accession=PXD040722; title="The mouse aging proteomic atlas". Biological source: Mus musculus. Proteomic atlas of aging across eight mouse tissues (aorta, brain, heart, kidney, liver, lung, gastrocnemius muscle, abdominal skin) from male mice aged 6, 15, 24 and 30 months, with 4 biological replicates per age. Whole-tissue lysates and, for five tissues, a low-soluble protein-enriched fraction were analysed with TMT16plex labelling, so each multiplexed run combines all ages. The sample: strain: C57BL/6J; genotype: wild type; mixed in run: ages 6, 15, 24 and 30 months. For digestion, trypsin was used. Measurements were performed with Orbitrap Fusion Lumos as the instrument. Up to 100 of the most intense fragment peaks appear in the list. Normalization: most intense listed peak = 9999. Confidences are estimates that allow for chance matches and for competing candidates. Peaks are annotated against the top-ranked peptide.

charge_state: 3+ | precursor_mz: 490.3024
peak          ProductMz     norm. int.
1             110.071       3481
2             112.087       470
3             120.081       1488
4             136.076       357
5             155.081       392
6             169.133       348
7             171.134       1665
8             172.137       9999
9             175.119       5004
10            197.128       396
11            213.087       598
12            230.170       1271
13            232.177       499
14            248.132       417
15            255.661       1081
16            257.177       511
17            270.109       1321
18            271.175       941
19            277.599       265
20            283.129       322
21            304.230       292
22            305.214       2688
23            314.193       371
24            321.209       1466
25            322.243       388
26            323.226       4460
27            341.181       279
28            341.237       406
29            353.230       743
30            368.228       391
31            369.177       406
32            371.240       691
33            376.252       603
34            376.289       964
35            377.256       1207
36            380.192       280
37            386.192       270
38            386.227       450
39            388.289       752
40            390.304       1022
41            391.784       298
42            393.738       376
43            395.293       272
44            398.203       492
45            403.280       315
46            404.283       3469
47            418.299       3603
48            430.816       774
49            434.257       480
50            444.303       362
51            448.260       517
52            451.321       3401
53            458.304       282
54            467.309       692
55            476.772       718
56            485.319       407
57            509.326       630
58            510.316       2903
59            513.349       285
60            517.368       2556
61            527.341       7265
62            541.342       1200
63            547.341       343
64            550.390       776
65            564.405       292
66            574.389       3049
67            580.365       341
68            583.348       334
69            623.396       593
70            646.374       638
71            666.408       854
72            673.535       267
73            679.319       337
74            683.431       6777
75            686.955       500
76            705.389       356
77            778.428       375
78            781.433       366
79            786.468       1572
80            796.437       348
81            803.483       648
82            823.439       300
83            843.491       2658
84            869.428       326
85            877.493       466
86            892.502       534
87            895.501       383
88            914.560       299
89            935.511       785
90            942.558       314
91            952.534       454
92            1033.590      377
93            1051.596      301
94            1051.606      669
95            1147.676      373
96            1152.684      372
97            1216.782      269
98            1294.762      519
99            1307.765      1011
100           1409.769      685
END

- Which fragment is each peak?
  175.119 [y1 +R], 527.341 [y4 +PVR], 683.431 [y6 +GV], 448.260 [y8++ +PD], 952.534 [y9 +G], 476.772 [y9++], 1051.596 [y10 +V], 418.299 [b1 +[+304.2071]-L], 517.368 [b2 +V], 574.389 [b3 +G], 786.468 [b5 +PD], 843.491 [b6 +G], 942.558 [b7 +V], 314.193 [y2-NH3], 510.316 [y4-NH3], 255.661 [y4-NH3++], 666.408 [y6-NH3], 781.433 [y7-NH3], 877.493 [y8-H2O], 935.511 [y9-NH3], 1033.590 [y10-H2O], 390.304 [a1], 914.560 [a7], 270.109 [int. GPD], 353.230 [int. PVR], 369.177 [int. VGPD], 112.087 [immonium R-NH3], 305.214 [whole tag]

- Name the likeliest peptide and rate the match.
  1. [+304.2071]-LVGPDGVPVRR	99%

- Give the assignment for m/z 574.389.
  The signal at m/z 574.389 is annotated b3: the first 3 residues (LVG), charge 1+.

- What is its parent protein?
  Glutathione peroxidase 1 (Gpx1, P11352), residues 166 to 176.

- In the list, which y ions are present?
  y1, y4, y6, y8, y9 and y10.

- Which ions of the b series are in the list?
  b1, b2, b3, b5, b6 and b7.